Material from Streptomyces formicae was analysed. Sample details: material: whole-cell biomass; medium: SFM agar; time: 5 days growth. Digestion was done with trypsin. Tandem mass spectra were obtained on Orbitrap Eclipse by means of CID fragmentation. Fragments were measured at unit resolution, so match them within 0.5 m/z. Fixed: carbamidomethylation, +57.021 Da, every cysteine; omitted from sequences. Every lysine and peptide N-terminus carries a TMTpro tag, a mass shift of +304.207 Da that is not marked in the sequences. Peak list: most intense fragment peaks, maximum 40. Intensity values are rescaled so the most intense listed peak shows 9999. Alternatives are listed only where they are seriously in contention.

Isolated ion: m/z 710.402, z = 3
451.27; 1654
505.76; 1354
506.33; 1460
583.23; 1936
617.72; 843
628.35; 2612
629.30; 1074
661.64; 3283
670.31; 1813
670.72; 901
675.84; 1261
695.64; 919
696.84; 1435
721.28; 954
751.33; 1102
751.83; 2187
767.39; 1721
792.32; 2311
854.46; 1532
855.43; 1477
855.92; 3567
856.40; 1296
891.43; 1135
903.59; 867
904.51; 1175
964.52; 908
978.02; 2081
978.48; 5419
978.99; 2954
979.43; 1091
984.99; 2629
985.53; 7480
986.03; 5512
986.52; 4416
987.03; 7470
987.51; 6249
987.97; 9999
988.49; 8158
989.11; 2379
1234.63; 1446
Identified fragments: y5 (628.35); y8++ (505.76); y15++ (855.92); b4 (721.28); b5 (792.32); b6 (891.43); b11++ (751.83); b15++ (978.48); y6-NH3 (767.39); b14-H2O++ (904.51); y5 M+1 (629.30)
Possible sequences:
1. DTAEAVVELLRPVQER - 90%
Calculated monoisotopic mass: 2128.1813 Da | Taxon: Streptomyces formicae | Residues the ladder does not order: T2-E4, V7-E8, L9-R11, P12-E15